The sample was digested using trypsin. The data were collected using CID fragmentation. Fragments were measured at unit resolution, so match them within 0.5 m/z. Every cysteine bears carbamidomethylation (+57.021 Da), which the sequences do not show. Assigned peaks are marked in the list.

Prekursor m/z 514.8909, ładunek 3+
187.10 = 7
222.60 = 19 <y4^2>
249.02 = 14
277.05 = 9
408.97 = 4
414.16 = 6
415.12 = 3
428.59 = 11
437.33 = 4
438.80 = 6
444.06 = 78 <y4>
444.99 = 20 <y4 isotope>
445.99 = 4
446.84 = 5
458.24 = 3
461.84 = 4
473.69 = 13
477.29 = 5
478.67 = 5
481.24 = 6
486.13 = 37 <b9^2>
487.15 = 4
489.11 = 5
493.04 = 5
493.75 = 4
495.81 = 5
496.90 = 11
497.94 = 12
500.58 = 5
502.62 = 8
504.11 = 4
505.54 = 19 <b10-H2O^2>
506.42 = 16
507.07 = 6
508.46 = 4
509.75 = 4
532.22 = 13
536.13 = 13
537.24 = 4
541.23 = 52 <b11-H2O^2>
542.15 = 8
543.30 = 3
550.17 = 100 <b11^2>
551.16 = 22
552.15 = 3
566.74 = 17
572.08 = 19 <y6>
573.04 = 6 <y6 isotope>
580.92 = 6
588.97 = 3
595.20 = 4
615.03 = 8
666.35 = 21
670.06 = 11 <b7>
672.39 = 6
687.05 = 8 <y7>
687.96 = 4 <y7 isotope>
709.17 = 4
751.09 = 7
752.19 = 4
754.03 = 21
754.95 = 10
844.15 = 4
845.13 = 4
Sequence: SHETTGGWDGAPDGR (about even)